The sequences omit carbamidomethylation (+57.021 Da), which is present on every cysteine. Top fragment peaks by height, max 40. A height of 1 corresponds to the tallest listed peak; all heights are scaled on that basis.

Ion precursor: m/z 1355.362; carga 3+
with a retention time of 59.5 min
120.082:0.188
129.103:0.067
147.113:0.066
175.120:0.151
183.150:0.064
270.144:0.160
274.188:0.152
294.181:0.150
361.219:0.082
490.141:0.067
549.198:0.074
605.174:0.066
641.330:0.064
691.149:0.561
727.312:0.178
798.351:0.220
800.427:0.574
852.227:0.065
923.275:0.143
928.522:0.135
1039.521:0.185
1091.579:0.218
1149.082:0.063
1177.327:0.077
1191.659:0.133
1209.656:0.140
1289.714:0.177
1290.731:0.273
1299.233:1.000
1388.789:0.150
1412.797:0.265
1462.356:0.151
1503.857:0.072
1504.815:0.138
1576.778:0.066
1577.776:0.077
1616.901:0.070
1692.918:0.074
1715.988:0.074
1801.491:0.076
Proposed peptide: NSMESMNTDMVIIPGGLTSQLQVLDVVVYKPLNDSVR isolated at M+1 - fairly confident
Modified residues: none
Chemical formula: C175H292N46O58S3
Peak annotations: y1 at 175.120 | y2 at 274.188 | y3 at 361.219 | b5 at 549.198 | y7 at 800.427 | y8 at 928.522 | y9 at 1091.579 | y11 at 1289.714 | y24++ at 1299.233 | y12 at 1388.789 | y14 at 1616.901 | y15 at 1715.988

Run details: The origin of the sample is Homo sapiens. Protease for the digest: trypsin. Fragmentation was carried out by HCD.